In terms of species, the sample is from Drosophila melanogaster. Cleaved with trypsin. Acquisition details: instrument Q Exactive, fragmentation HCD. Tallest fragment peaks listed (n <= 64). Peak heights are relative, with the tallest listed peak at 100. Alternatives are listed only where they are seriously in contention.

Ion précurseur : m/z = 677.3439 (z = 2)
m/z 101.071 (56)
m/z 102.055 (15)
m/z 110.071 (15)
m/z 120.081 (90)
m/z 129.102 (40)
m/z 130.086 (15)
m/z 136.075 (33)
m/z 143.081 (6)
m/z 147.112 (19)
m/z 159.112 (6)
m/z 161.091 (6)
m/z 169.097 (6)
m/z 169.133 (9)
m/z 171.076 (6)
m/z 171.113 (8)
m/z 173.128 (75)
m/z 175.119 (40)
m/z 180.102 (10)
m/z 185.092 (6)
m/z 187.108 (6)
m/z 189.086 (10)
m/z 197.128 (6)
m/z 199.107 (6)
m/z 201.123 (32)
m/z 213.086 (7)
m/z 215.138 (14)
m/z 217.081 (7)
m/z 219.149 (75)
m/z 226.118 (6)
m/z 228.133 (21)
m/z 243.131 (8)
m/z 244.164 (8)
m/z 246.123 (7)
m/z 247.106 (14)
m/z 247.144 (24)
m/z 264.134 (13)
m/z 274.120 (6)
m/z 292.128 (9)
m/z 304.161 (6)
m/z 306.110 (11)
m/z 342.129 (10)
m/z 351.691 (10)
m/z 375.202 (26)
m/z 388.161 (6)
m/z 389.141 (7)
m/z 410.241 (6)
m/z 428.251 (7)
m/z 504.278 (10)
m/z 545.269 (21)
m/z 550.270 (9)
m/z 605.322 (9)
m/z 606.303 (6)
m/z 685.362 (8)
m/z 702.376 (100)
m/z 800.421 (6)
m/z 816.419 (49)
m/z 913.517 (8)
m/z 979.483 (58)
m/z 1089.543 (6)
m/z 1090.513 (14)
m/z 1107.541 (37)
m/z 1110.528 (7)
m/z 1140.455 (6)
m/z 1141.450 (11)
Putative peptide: FVQYNPTSLER (confidence 99%)
Molecular formula: C61H92N16O19
Mass error: +0.6 ppm
Explained intensity: 74%
Observed mass: 1352.673 Da
Order not shown by the fragments: F1-V2, S8-L9
Fragment ions: 702.376 = y(6)+ | 120.081 = Imm-F | 173.128 = internal SL-CO | 219.149 = a(2)+ | 979.483 = y(8)+ | 101.071 = Imm-Q | 816.419 = y(7)+ | 175.119 = y(1)+ | 1107.541 = y(9)+ | 136.075 = Imm-Y | 201.123 = internal SL | 375.202 = b(3)+ | 247.144 = b(2)+ | 228.133 = internal VQ | 545.269 = y(9)-H2O++ | 102.055 = Imm-E | 215.138 = internal LE-CO | 1090.513 = y(9)-NH3+ | 264.134 = internal QY-CO | 351.691 = y(6)++ | 504.278 = y(4)+ | 189.086 = internal TS | 292.128 = internal QY | 605.322 = y(5)+ | 243.131 = internal LE | 171.113 = internal PT-CO | 171.076 = internal TS-H2O | 304.161 = y(2)+ | 161.091 = internal TS-CO | 199.107 = internal PT